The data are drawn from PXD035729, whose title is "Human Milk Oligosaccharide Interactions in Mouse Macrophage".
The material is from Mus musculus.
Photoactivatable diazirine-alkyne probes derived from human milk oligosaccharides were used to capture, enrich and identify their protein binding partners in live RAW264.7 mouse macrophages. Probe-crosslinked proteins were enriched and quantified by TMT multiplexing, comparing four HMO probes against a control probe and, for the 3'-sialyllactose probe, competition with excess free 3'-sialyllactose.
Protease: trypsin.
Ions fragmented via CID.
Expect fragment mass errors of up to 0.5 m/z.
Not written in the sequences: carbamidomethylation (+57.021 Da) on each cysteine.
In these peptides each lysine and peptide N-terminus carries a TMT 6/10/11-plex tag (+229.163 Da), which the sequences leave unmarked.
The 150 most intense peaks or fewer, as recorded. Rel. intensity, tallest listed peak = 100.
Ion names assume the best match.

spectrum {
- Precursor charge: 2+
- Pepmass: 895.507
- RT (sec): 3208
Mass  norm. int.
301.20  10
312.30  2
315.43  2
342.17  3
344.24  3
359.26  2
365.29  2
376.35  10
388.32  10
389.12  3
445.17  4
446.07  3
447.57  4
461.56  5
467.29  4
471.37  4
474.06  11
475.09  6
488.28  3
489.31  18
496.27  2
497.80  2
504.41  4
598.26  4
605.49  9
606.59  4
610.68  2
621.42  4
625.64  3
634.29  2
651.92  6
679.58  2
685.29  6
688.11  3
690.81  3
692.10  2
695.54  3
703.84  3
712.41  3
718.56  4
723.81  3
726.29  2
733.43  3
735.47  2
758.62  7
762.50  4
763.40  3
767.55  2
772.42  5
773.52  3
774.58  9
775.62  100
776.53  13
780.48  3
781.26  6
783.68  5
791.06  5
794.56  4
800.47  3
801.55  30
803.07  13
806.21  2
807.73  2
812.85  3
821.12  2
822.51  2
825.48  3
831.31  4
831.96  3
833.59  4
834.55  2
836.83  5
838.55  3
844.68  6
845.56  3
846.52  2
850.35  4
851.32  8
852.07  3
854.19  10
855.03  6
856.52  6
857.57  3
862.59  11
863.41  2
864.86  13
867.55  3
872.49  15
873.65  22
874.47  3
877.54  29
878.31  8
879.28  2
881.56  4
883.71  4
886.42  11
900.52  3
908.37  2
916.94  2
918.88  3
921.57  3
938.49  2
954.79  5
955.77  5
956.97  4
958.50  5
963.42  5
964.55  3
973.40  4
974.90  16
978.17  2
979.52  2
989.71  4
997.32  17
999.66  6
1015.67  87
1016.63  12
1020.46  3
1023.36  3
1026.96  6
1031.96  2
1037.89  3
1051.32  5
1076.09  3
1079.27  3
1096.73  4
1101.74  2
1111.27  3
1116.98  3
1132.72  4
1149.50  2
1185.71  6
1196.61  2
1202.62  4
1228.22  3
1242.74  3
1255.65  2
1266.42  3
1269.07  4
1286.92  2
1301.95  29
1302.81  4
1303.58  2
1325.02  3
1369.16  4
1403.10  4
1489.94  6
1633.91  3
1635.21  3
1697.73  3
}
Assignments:
376.35,y1
504.41,y3
605.49,y4
718.56,y5
775.62,y6
989.71,y8
1301.95,y11
1489.94,y13
301.20,b1
388.32,b2
489.31,b3
801.55,b6
900.52,b7
1015.67,b8
1185.71,b10
1286.92,b11
873.65,y7-NH3
471.37,b3-H2O
886.42,precursor-H2O^2+
389.12,b2 iso1
606.59,y4 iso1
776.53,y6 iso1
874.47,y7-NH3 iso1
1016.63,b8 iso1
1302.81,y11 iso1
Possible sequences:
1. ASTPSQVN[+0.9840]GITGAK (prob. 99%)
Formula: C71[13C]8H134N18[15N]2O26 | Bond coverage: 10 of 13 | Protein: Myb-binding protein 1A (Mybbp1a, Q7TPV4) | Residues: 1230-1243 | Organism: Mus musculus | Neutral mass: 1788.999 Da | Order not fixed by the main ion series: P4-Q6, G12-A13